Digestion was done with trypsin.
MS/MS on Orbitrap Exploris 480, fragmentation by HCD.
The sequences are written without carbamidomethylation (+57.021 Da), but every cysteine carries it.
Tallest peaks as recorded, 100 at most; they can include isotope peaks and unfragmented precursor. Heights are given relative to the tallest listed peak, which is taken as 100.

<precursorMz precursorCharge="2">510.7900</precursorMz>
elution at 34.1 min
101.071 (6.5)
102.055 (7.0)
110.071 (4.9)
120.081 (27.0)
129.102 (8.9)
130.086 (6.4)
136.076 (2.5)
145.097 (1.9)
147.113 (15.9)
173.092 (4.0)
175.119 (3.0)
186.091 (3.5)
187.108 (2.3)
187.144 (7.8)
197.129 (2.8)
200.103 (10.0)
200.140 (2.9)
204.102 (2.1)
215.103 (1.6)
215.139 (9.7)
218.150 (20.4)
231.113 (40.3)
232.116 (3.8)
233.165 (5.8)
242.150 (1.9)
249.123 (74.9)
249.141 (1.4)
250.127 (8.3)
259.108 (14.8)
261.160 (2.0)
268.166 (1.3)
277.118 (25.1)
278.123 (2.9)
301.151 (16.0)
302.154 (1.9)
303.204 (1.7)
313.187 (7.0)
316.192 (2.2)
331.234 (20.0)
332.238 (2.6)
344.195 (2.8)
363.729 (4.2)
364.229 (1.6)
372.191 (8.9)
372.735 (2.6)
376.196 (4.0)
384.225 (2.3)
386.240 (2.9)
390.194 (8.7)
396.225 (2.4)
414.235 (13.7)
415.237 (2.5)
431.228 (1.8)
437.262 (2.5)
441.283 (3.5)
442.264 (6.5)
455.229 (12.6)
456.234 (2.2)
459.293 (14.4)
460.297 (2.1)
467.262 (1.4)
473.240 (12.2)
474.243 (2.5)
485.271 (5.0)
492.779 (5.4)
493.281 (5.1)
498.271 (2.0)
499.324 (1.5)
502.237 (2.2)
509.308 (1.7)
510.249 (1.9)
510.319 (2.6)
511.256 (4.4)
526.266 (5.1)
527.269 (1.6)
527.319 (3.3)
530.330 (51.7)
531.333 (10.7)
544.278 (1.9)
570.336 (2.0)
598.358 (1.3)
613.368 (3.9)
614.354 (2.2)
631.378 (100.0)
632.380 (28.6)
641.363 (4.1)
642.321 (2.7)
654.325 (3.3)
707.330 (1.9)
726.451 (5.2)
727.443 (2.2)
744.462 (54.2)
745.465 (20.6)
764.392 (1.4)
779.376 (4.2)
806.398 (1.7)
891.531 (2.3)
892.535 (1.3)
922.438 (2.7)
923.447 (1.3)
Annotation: 101.071 = imm(Q); 102.055 = a1; 120.081 = imm(F); 129.102 = y1-H2O; 130.086 = y1-NH3; 145.097 = TA-CO internal; 147.113 = y1; 173.092 = TA internal; 187.144 = LT-CO internal; 197.129 = LT-H2O internal; 200.103 = AQ internal; 200.140 = y2-H2O; 215.139 = LT internal; 218.150 = y2; 233.165 = FL-CO internal; 242.150 = QI internal; 249.123 = a2; 250.127 = a2+i; 259.108 = b2-H2O; 261.160 = FL internal; 277.118 = b2; 278.123 = b2+i; 301.151 = TAQ internal; 302.154 = TAQ internal+i; 313.187 = AQI internal; 316.192 = y6²⁺; 331.234 = y3; 332.238 = y3+i; 363.729 = y7-H2O²⁺; 364.229 = y7-H2O²⁺+i; 372.191 = b3-H2O; 372.735 = y7²⁺; 384.225 = AQIA internal; 414.235 = LTAQ internal; 415.237 = LTAQ internal+i; 437.262 = y8-H2O²⁺; 441.283 = y4-H2O; 442.264 = y4-NH3; 459.293 = y4; 460.297 = y4+i; 473.240 = b4-H2O; 474.243 = b4-H2O+i; 530.330 = y5; 531.333 = y5+i; 544.278 = b5-H2O; 613.368 = y6-H2O; 614.354 = y6-NH3; 631.378 = y6; 632.380 = y6+i; 726.451 = y7-H2O; 744.462 = y7; 745.465 = y7+i; 891.531 = y8; 892.535 = y8+i
First choice: EFLTAQIAK
Confidence in the match: 99%
PTMs: none | Mass error: +0.3 ppm | Share of listed intensity explained: 79% | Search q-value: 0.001 | Residues the ladder does not order: none